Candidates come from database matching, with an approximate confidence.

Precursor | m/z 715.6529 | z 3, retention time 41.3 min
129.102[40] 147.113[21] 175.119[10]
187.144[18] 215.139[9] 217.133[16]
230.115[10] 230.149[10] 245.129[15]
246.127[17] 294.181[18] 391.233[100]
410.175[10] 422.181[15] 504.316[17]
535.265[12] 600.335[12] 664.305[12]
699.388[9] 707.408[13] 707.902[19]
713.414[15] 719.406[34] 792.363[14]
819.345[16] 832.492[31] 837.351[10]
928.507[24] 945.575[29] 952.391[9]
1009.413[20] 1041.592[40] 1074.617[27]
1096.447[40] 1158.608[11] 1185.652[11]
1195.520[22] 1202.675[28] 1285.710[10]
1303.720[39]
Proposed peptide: LC(+57.02)GSGFQSIVSGC(+57.02)QEIC(+57.02)SR (0.99)
Explained intensity: 24%
Cleavages seen: 10 of 18
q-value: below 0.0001
Order taken from the database: L1-S8, C17-S18
Fragment ions: 175.119 y1+ | 422.181 y3+ | 535.265 y4+ | 664.305 y5+ | 792.363 y6+ | 952.391 y7+ | 1009.413 y8+ | 1096.447 y9+ | 1195.520 y10+ | 837.351 b8+ | 819.345 b8-H2O+ | 246.127 a2+

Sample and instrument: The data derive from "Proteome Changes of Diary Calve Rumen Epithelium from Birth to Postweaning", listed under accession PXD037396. Organism(s): Bos taurus. Conditions of this sample: strain: Holstein; material: rumen epithelium. The digesting enzyme was trypsin. The fragmentation method was HCD, and the measurements were made on Q Exactive HF.